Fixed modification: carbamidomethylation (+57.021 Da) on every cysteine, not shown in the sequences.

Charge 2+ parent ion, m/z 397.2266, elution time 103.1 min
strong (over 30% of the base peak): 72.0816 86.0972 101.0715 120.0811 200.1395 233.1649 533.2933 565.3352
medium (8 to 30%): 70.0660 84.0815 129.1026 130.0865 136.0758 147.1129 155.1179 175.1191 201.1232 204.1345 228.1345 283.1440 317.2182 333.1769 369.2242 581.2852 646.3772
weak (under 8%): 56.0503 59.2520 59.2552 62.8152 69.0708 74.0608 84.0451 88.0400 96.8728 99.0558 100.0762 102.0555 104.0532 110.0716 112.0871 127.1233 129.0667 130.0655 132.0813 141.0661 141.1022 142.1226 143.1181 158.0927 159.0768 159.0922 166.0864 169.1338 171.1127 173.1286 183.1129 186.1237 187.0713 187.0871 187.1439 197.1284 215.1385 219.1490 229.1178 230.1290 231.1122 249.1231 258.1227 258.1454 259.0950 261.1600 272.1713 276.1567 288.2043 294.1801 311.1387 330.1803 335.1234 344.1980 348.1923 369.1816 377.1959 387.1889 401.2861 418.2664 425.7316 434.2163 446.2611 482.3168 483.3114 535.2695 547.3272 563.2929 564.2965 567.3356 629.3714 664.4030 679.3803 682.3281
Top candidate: FLSIGEK (prob. 75%); FISIGEK (prob. 20%)
Leucine and isoleucine cannot be told apart here.
Observed mass: 792.439 Da
Fragment assignments for the leading candidate: imm L/I at 86.0972; imm F at 120.0811; y5 at 533.2933; a2 at 233.1649; y1-H2O at 129.1026; imm K-NH3 at 84.0815; y1 at 147.1129; y3 at 333.1769; y6 at 646.3772; y1-NH3 at 130.0865; b2 at 261.1600; y4 at 446.2611; y2-H2O at 258.1454; imm E-H2O at 84.0451; imm E at 102.0555; b3 at 348.1923; b3-H2O at 330.1803; internal-SIGE at 387.1889; y2 at 276.1567

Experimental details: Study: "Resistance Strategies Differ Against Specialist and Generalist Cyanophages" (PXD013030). Sample conditions: organism: Synechococcus; treatment: cyanophage infection. Digestion protease: trypsin. Instrument: Q Exactive; fragmentation: HCD.